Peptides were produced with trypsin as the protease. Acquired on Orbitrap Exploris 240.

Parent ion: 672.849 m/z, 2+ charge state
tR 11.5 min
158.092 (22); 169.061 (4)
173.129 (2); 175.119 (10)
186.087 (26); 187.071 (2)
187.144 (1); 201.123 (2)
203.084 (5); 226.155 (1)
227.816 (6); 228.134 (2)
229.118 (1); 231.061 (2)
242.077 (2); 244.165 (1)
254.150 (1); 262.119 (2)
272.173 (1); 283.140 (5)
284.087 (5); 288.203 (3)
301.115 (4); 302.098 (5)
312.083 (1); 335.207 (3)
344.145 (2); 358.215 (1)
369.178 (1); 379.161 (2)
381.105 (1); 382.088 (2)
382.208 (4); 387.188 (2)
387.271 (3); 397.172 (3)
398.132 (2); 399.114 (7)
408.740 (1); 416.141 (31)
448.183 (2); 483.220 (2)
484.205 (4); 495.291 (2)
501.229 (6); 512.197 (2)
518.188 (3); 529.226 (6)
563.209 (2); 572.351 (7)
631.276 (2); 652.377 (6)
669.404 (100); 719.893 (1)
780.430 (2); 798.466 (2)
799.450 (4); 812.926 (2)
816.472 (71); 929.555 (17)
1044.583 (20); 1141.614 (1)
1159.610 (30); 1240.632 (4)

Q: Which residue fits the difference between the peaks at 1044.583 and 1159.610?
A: The residue matching the gap of 115.027 is aspartate (D), residue mass 115.027.

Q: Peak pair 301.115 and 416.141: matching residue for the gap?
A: The interval measures 115.026 and matches aspartate (D), residue mass 115.027.

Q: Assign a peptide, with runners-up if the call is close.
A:
1. NADDIFPGQVLR (very strong)

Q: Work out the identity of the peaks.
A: y(1) 175.119, y(2) 288.203, y(3) 387.271, y(5) 572.351, y(6) 669.404, y(6) 2+ 335.207, y(7) 816.472, y(7) 2+ 408.740, y(8) 929.555, y(9) 1044.583, y(10) 1159.610, b(2) 186.087, b(3) 301.115, b(4) 416.141, b(5) 529.226, y(6)-NH3 652.377, y(7)-NH3 799.450, b(2)-NH3 169.061, b(3)-NH3 284.087, b(4)-H2O 398.132, b(4)-NH3 399.114, b(5)-NH3 512.197, a(2) 158.092, a(5) 501.229, internal-AD 187.071, internal-DI-CO 201.123, internal-QV 228.134, internal-DI 229.118, internal-DD 231.061, internal-PGQ 283.140, internal-ADD 302.098, internal-DDI 344.145, internal-IFP 358.215, internal-PGQV 382.208, internal-PGQVL 495.291

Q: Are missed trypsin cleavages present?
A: The peptide contains none.

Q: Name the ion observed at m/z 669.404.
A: The signal at m/z 669.404 corresponds to y(6), namely the last 6 residues (PGQVLR), charge 1+.

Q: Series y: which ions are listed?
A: y1, y2, y3, y5, y6, y7, y8, y9 and y10.